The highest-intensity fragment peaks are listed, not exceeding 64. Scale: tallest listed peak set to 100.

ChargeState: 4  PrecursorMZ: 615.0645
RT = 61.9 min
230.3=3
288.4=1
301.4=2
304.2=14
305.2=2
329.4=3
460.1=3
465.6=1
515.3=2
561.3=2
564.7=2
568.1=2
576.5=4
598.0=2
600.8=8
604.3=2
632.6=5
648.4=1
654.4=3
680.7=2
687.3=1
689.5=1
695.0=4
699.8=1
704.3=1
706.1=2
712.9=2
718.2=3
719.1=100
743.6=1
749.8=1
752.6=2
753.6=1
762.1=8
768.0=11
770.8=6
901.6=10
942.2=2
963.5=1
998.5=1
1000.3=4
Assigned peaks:
mz,ion
304.2,y2 +ER
604.3,y12^3+
568.1,b6^2+
632.6,b7^2+ +E
706.1,b8^2+ +F
770.8,b9^2+ +E
942.2,b12^2+ +TIE
719.1,b14^3+ +RD
901.6,y7-17
ID: (tmt)-MTGEEK(tmt)EFETIERDER 99%
PTMs: a TMT 6/10/11-plex tag on the N-terminus and a TMT 6/10/11-plex tag on K6; Intensity explained: 63%; Cleavages seen: 7 of 15; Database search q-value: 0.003; Source protein: Cleavage and polyadenylation specificity factor subunit 1 (CPSF1, Q10570); Measured neutral mass: 2456.229 Da; Order taken from the database: M1-E4, E5-K6, T10-E12, R13-D14, E15-R16

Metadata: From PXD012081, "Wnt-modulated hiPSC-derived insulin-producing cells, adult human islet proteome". The specimen is from Homo sapiens. Cells and islets lysed, FASP digestion, TMT 11-plex labelling, offline basic pH reversed-phase fractionation into 12 fractions; nanoLC (Accucore C18, 2.5 h gradient) on Orbitrap Fusion with multi-notch SPS-MS3 quantification. Sample details: run type: fraction series; material: hiPSC-derived pancreatic endocrine cells and adult pancreatic islets (mixed in TMT pool); extract: basic pH reversed-phase peptide fraction. Digestion: trypsin. The fragmentation method was CID, and the measurements were made on Orbitrap Fusion. Fragment tolerance: 0.5 m/z.